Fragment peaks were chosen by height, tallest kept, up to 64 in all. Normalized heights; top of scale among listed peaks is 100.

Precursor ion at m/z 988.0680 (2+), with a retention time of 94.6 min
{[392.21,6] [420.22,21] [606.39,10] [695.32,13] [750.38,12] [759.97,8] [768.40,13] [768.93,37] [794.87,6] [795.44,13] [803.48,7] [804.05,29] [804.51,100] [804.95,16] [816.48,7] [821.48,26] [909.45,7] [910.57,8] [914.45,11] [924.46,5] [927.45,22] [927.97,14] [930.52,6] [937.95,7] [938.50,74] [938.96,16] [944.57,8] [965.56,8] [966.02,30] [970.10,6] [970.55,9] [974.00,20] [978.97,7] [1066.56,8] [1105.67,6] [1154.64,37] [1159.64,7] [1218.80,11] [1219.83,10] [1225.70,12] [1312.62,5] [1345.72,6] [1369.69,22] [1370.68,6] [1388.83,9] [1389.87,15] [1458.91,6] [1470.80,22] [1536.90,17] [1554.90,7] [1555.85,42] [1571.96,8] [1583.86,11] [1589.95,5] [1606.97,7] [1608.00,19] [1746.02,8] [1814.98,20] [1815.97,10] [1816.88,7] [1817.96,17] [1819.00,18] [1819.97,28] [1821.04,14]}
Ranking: {"(+304.21)-SLTGSAPLQWLITQR": 0.99}
Modifications: a TMTpro tag on the N-terminus
Chemical formula: C83[13C]7H148N22[15N]2O25
Monoisotopic mass: 1974.1223 Da
Error: -0.4 ppm
Intensity explained: 25%
Cleavages seen: 11 of 14
Peak annotations:
392.21 → b1
606.39 → b3
750.38 → b5
803.48 → b6-H2O
816.48 → y6
821.48 → b6
927.45 → y7-NH3
944.57 → y7
978.97 → precursor-H2O(2+)
1154.64 → y9
1159.64 → b9
1225.70 → y10
1312.62 → y11
1345.72 → b10
1369.69 → y12
1370.68 → y12+i
1458.91 → b11
1470.80 → y13
1554.90 → b12-NH3
1571.96 → b12
1583.86 → y14

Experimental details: Taxonomy: Streptomyces formicae. Recorded for this sample: material: whole-cell biomass; medium: SFM agar; time: 5 days growth. The proteins underwent trypsin digestion. Peptides were fragmented with CID and the spectra were recorded on Orbitrap Eclipse. Fragment tolerance: 0.5 m/z.